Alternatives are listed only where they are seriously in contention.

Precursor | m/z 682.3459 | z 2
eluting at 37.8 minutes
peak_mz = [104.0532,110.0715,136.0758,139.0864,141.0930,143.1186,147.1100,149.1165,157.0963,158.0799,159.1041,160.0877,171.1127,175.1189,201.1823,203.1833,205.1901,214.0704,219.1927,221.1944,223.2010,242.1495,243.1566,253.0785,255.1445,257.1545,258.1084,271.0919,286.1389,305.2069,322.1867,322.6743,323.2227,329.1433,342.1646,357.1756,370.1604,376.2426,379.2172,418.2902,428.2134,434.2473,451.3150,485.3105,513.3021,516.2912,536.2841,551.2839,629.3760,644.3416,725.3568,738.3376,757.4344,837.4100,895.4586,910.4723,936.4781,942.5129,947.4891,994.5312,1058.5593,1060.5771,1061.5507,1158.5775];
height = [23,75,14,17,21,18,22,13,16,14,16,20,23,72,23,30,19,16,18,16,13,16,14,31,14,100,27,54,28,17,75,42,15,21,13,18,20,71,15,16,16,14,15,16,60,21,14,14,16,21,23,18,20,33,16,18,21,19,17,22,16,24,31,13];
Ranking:
1) VADAAVVSDVDFR (99%)
Modified residues: none
Formula: C59H94N16O21
Theoretical neutral mass: 1362.6779 Da
Intensity explained: 25%
Backbone bonds with an ion: 9 of 12
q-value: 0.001
Source protein: Pacifastin heavy chain (C7M84_006786, A0A423TE04)
Residues: 226-238
Precursor neutral mass: 1362.677 Da
Order not fixed by the main ion series: V1-A2, S8-D9, V10-D11
Ions assigned: 175.1189: y1; 322.1867: y2; 536.2841: y4; 738.3376: y6; 837.4100: y7; 936.4781: y8; 171.1127: b2; 286.1389: b3; 357.1756: b4; 428.2134: b5; 143.1186: a2; 242.1495: int. AAV; 258.1084: int. ADA; 329.1433: int. ADAA

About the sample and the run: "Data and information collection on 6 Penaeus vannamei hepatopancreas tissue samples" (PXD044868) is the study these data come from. Sample origin: Penaeus vannamei. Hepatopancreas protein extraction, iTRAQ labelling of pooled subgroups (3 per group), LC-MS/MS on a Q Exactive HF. Sample conditions: material: hepatopancreas; treatment: white spot syndrome virus infection; time: 12 h post infection. Proteolysis: trypsin. Run on Q Exactive HF.